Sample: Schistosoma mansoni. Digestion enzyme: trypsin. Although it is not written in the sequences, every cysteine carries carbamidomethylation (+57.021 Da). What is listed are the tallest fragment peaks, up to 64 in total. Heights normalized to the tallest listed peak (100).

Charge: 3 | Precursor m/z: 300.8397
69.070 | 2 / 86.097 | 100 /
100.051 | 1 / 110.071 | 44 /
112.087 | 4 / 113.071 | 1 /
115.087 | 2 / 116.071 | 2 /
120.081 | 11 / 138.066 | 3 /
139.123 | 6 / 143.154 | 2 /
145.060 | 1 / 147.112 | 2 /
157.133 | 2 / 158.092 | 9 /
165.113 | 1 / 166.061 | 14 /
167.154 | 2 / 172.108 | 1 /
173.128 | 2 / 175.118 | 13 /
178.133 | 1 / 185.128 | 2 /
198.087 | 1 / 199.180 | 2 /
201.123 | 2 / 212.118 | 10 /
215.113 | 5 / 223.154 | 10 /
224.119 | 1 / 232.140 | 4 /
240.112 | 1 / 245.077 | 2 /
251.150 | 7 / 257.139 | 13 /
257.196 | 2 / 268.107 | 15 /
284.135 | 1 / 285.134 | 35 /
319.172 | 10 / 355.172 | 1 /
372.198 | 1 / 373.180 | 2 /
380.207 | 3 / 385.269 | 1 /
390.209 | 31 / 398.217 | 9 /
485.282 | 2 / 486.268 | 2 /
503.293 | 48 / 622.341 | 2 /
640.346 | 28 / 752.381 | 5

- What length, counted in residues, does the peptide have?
  The peptide has 8 residues.

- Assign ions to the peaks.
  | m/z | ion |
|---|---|
| 175.12 | y1 |
| 232.14 | y2 |
| 319.17 | y3 |
| 390.21 | y4 |
| 503.29 | y5 |
| 640.35 | y6 |
| 398.22 | b3 |
| 158.09 | y1-17 |
| 215.11 | y2-17 |
| 372.20 | y4-18 |
| 373.18 | y4-17 |
| 485.28 | y5-18 |
| 486.27 | y5-17 |
| 622.34 | y6-18 |
| 380.21 | b3-18 |
| 145.06 | int. SG |
| 157.13 | int. LA-28 |
| 185.13 | int. LA |
| 223.15 | int. HL-28 |
| 251.15 | int. HL |
| 257.14 | int. FH-28 |
| 285.13 | int. FH |
| 86.10 | imm L/I |
| 110.07 | imm H |
| 112.09 | imm R-17 |
| 120.08 | imm F |

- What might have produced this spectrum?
  LFHLASGR, 0.99

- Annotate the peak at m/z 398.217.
  The peak at m/z 398.217 is the ion b3, which here means the first 3 residues (LFH), charge 1+.

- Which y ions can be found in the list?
  y1, y2, y3, y4, y5 and y6.